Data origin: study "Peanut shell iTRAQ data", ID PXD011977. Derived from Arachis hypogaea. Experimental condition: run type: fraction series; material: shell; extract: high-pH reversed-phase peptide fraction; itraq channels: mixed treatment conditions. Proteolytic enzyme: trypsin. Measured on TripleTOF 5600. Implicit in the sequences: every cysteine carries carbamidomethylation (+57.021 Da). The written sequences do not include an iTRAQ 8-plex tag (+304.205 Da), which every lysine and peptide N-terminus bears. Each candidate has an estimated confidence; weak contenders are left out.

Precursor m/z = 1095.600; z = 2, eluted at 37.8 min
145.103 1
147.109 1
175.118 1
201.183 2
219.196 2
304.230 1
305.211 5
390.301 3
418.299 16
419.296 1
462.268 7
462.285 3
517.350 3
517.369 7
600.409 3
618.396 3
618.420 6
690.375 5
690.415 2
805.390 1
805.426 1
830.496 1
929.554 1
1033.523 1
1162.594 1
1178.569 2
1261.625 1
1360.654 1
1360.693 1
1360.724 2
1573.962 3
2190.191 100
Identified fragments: 2190.19: precursor; 418.30: b1; 517.37: b2; 462.27: y4; 618.42: b3; 690.38: y6; 305.21: tag ion; 600.41: b3-H2O; 390.30: a1; 805.39: y7; 830.50: b5; 175.12: y1; 1261.63: y11; 1033.52: y9; 929.55: b6; 1360.69: y12
Likeliest peptide: IVTPDVVEVEDLDSTVR
Match probability: 0.99
Modified residues: only the fixed ones
Chemical formula: C88[13C]7H160N23[15N]O34
Theoretical neutral mass: 2189.1734 Da
Intensity explained: 84%
Backbone bonds with an ion: 10 of 16
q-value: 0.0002
Measured neutral mass: 2189.185 Da
Order not fixed by the main ion series: P4-D5, V7-E8, V9-E10, L12-D13, S14-V16